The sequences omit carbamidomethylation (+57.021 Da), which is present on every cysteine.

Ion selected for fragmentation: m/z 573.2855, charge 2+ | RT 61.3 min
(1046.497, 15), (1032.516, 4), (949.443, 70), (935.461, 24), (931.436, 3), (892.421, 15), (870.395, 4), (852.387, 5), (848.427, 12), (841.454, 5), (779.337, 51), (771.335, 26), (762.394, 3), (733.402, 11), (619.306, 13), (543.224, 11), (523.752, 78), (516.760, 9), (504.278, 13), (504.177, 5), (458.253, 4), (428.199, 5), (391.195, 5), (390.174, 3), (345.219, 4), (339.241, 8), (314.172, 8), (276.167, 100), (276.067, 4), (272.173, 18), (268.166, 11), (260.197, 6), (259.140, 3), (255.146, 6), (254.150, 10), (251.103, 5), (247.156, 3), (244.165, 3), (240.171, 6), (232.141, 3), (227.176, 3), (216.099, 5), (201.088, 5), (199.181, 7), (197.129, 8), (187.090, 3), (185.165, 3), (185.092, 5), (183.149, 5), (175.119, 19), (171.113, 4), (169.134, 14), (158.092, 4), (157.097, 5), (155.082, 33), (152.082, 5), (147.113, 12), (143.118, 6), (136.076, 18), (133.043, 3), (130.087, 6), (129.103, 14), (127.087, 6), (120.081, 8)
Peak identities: {"276.167": "y2+", "523.752": "y9++", "949.443": "y8+", "779.337": "y6+", "155.082": "internal-PG", "175.119": "y1+", "892.421": "y7+", "1046.497": "y9+", "169.134": "a2+", "619.306": "y5+", "504.278": "y4+", "268.166": "internal-PGI", "543.224": "internal-PGICD", "254.150": "b3+", "197.129": "b2+", "143.118": "internal-GI-CO", "127.087": "internal-PG-CO", "852.387": "b8-H2O+", "428.199": "internal-PGIC", "504.177": "internal-CDID", "391.195": "y3+", "171.113": "internal-GI", "158.092": "y1-NH3+", "276.067": "internal-CD", "259.140": "y2-NH3+", "133.043": "immonium C(cam)", "931.436": "y8-H2O+", "390.174": "y6++"}
Proposed peptide: VPGICDIDTR
Chance of being right: 99%
PTMs: only the fixed ones
Molecular formula: C47H80N14O17S
Calculated mass: 1144.5547 Da
Error: +1.6 ppm
Intensity explained: 65%
Cleavages seen: 9 of 9
Observed mass: 1144.556 Da
Order taken from the database: none

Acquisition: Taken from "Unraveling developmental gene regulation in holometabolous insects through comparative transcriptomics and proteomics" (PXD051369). The analysed material came from Bombyx mori. Sample details: material: whole animal; time: pupa, day 3 post-pupation; stage: pupa. Digested with trypsin. For these measurements the instrument was Orbitrap Exploris 480 and fragmentation was done by HCD.